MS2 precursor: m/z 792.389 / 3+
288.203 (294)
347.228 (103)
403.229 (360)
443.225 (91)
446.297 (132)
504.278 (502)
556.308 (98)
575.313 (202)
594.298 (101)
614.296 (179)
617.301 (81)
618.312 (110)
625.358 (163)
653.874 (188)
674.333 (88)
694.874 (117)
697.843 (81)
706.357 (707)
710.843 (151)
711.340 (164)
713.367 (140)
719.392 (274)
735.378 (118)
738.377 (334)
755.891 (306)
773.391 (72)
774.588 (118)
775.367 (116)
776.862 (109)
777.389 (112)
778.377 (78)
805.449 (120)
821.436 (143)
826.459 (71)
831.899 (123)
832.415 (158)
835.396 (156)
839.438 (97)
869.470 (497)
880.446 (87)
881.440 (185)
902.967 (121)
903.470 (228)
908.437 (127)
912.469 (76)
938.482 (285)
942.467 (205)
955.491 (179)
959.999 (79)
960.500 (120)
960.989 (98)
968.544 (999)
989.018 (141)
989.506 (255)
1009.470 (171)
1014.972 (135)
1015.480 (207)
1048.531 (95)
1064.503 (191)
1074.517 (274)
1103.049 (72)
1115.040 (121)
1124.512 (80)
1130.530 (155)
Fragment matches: 347.228 y3 | 446.297 y4 | 805.449 y7 | 403.229 y7^2 | 1048.531 y9 | 710.843 y12^2 | 775.367 y13^2 | 831.899 y14^2 | 881.440 y15^2 | 1074.517 y19^2 | 614.296 b6 | 713.367 b7 | 826.459 b8 | 955.491 b9 | 1124.512 b11-NH3 | 711.340 y12^2 13C
Putative IDs: {"LNPMGTVLEGEWNEVMEVVTK": 0.90}
PTMs: none; Chemical formula: C104H167N25O34S2; Matched intensity: 21%; Bonds covered: 9 of 20; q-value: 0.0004; Observed mass: 2374.145 Da; Residues whose order the peaks leave open: L1-N2, P3-T6, G10-W12, N13-E14, V15-E17, V19-K21

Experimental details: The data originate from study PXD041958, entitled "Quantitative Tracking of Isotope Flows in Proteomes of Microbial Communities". Recorded for this sample: organism: acid mine drainage microbial community; material: biofilm; time: time point 0; setting: laboratory bioreactor, 40 °C, aerobic. The digest was prepared with trypsin. Fragmentation by CID; spectra measured on LTQ Orbitrap Velos.